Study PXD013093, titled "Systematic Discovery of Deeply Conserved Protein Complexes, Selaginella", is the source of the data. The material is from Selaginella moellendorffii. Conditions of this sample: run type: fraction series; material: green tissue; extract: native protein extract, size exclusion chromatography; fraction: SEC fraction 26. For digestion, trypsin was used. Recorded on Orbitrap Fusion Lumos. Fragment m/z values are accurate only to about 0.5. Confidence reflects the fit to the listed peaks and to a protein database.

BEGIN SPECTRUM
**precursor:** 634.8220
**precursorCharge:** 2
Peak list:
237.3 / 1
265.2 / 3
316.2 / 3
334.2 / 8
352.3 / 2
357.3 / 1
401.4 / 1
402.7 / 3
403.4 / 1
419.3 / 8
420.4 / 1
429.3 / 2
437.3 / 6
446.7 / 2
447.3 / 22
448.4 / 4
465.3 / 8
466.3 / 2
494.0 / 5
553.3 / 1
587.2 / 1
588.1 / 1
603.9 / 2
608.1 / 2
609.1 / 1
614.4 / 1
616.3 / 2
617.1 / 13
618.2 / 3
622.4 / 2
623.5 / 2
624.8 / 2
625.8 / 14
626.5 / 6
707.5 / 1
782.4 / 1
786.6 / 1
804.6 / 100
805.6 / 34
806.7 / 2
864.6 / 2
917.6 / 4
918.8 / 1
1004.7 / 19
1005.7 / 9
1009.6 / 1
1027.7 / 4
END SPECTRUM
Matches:
* YTSIPSSGSELK (high)
Calculated monoisotopic mass: 1267.6296 Da
Precursor mass error: -0.1 ppm
Share of listed intensity explained: 77%
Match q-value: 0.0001
Protein match: Phosphoserine aminotransferase (SELMODRAFT_133092, D8T6I5)
Protein positions: 191-202
Order not shown by the fragments: Y1-T2, P5-K12
Annotated peaks:
mz,ion
265.2,b2
334.2,b3-H2O
402.7,y8^2
437.3,a4
447.3,b4-H2O
448.4,b4-H2O M+1
465.3,b4
466.3,b4 M+1
494.0,y10-H2O^2
625.8,prec-H2O^2
804.6,y8
805.6,y8 M+1
917.6,y9
918.8,y9 M+1
1004.7,y10
1005.7,y10 M+1